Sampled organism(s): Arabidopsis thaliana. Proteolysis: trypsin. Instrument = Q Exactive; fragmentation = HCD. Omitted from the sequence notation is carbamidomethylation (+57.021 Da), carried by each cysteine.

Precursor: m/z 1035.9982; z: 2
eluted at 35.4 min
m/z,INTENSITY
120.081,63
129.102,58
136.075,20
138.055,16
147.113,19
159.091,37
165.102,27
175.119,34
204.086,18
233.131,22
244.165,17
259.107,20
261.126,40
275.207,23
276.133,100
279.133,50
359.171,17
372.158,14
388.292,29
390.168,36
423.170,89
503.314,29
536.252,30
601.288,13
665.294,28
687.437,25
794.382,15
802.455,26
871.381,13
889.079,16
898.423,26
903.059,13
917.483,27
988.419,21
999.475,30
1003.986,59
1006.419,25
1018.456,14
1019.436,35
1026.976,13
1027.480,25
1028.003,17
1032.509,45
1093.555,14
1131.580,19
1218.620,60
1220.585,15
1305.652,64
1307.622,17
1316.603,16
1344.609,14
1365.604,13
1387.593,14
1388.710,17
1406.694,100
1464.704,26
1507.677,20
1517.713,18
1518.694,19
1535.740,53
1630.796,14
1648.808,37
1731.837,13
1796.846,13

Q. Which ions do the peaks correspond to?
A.
y1	147.113
y2	275.207
y3	388.292
y4	503.314
y6	687.437
y7	802.455
y8	917.483
y9	1032.509
y10	1131.580
y11	1218.620
y12	1305.652
y13	1406.694
y14	1535.740
y15	1648.808
y16 2+	898.423
b2	276.133
b3	423.170
b4	536.252
b5	665.294
y1-H2O	129.102
y14-H2O	1517.713
y14-NH3	1518.694
y15-H2O	1630.796
b2-NH3	259.107
b3-CH4SO	359.171
parent-H2O 2+	1026.976
parent-NH3 2+	1027.480
internal M[Oxidation]L-CO	233.131
internal M[Oxidation]L	261.126
internal M[Oxidation]LE-H2O	372.158
internal M[Oxidation]LE	390.168
immonium F	120.081

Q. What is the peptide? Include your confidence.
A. FQM[Oxidation]LETSSVDDDLADLKK, 99%

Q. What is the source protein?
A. Membrane-associated protein VIPP1, chloroplastic (VIPP1, O80796), residues 268 to 285 (other genes whose proteins hold it: 4).

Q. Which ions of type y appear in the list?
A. y1, y2, y3, y4, y6, y7, y8, y9, y10, y11, y12, y13, y14, y15 and y16.

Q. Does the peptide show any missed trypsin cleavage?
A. 1, C-terminal to K17.

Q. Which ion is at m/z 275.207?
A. The ion observed at m/z 275.207 is y2. It represents the last 2 residues (KK), charge 1+.